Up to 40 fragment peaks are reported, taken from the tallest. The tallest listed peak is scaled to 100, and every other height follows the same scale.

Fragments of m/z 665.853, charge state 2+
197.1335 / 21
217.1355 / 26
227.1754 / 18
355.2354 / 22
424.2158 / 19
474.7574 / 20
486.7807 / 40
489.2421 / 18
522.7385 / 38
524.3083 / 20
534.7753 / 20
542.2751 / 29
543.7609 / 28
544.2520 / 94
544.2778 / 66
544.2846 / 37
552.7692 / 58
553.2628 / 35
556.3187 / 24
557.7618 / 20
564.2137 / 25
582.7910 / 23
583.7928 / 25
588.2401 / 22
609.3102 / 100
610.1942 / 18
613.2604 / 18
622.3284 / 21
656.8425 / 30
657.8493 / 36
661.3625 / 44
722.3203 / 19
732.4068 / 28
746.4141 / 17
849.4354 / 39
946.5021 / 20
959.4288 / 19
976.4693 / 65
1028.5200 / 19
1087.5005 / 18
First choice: LLQEDAHYTLK, probability 0.99
Modifications: none
Bond coverage: 7 of 10
From protein: AsnC family transcriptional regulator (lrp_2, A0A1G5I4W9)
Identified fragments: 227.1754 b2; 355.2354 b3; 424.2158 y7^2; 524.3083 y4; 543.7609 y9-H2O^2; 544.2520 y9-NH3^2; 552.7692 y9^2; 583.7928 b10-H2O^2; 609.3102 y10^2; 656.8425 precursor-H2O^2; 661.3625 y5; 732.4068 y6; 959.4288 y8-NH3; 976.4693 y8; 1087.5005 y9-NH3

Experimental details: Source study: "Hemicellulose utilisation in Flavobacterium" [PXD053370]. The sample was prepared from Flavobacterium sp. F52. Sample conditions: strain: DSM2064 (UW101); material: whole cells; medium: minimal A medium with xyloglucan. Digestion of the proteins employed trypsin. MS instrument: Orbitrap Fusion.